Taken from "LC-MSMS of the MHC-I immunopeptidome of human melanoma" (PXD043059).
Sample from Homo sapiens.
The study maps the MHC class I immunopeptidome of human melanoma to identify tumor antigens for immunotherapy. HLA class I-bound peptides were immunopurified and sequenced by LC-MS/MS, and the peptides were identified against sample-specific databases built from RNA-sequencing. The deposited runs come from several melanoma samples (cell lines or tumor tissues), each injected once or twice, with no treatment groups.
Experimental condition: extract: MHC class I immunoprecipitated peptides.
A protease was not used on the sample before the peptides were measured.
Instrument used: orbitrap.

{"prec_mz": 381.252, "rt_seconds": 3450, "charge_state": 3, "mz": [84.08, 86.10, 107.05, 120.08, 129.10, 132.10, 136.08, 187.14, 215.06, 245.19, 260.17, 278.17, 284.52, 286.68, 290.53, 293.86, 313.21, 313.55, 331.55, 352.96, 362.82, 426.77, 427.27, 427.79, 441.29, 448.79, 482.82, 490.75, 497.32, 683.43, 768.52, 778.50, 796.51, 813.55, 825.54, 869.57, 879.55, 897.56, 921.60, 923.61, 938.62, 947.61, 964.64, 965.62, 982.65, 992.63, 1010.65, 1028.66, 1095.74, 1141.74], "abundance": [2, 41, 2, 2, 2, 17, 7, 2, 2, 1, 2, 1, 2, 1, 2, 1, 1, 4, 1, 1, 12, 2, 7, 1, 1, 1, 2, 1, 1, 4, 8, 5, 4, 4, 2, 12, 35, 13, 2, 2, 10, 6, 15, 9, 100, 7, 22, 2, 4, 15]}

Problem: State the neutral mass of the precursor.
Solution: 1140.734 Da, i.e. (m/z − 1.00728) × 3.

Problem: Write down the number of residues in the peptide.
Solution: 9 residues long.

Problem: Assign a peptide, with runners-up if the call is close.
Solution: RLREKLTLL
Probability: 0.99

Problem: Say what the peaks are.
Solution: 84.08: imm K-NH3, 86.10: imm L/I, 132.10: y1, 245.19: y2, 278.17: b4 2+, 497.32: b8-NH3 2+, 683.43: b5, 768.52: a6, 778.50: b6-H2O, 796.51: b6, 869.57: a7, 879.55: b7-H2O, 897.56: b7, 982.65: a8, 992.63: b8-H2O, 1010.65: b8, 1141.74: prec

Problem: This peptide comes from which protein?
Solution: Large ribosomal subunit protein bL33m (MRPL33, O75394), residues 36 to 44.

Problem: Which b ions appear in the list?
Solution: b4, b5, b6, b7 and b8.

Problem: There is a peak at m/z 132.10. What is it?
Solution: Peak at m/z 132.10, assigned y1: the last residue (L), charge 1+.